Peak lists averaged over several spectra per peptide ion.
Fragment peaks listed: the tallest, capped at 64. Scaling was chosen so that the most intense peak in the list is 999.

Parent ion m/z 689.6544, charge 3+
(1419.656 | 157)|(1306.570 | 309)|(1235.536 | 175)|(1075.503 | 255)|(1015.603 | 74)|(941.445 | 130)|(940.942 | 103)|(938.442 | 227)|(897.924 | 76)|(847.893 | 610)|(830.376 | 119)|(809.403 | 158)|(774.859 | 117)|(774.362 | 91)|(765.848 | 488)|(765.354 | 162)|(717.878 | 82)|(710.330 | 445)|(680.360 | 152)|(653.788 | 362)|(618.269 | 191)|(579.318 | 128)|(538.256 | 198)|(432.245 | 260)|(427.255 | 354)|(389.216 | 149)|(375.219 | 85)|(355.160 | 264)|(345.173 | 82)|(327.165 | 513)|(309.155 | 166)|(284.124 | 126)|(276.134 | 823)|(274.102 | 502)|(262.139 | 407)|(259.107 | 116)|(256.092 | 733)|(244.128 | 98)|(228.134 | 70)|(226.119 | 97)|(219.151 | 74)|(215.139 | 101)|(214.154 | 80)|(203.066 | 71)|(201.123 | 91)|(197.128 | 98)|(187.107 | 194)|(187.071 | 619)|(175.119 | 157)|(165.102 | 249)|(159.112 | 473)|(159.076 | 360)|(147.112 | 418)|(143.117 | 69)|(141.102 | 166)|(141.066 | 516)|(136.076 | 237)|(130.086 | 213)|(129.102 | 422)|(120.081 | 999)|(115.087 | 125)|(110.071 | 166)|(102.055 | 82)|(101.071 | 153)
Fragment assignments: 147.112 = y1, 262.139 = y2, 375.219 = y3, 432.245 = y4, 579.318 = y5, 680.360 = y6, 809.403 = y7, 938.442 = y8, 1075.503 = y9, 538.256 = y9^2, 1235.536 = y10, 618.269 = y10^2, 1306.570 = y11, 653.788 = y11^2, 1419.656 = y12, 710.330 = y12^2, 774.362 = y13^2, 847.893 = y14^2, 940.942 = y16^2, 187.071 = b2, 274.102 = b3, 129.102 = y1-H2O, 130.086 = y1-NH3, 244.128 = y2-H2O, 765.354 = y13-H2O^2, 765.848 = y13-NH3^2, 256.092 = b3-H2O, 355.160 = b4-H2O, 159.076 = a2, 159.112 = SV-CO internal, 187.107 = SV internal, 203.066 = DS internal, 276.134 = FQ internal, 389.216 = FQI internal, 101.071 = immonium Q, 102.055 = immonium E, 110.071 = immonium H, 120.081 = immonium F, 774.859 = y13^2+i, 941.445 = y16^2+i
Best candidate: ADSVFQIAC[Carbamidomethyl]HEETFGLDK
Probability: 99%
Mods: carbamidomethylation on C9
Calculated monoisotopic mass: 2065.9415 Da
Cleavages seen: 16 of 17
Source protein: Phosphopentomutase (deoB, P0A6K6)
Residues: 172-189
Order not fixed by the main ion series: A1-D2

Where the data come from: The specimen is from Escherichia coli. For these spectra the fragmentation method was HCD.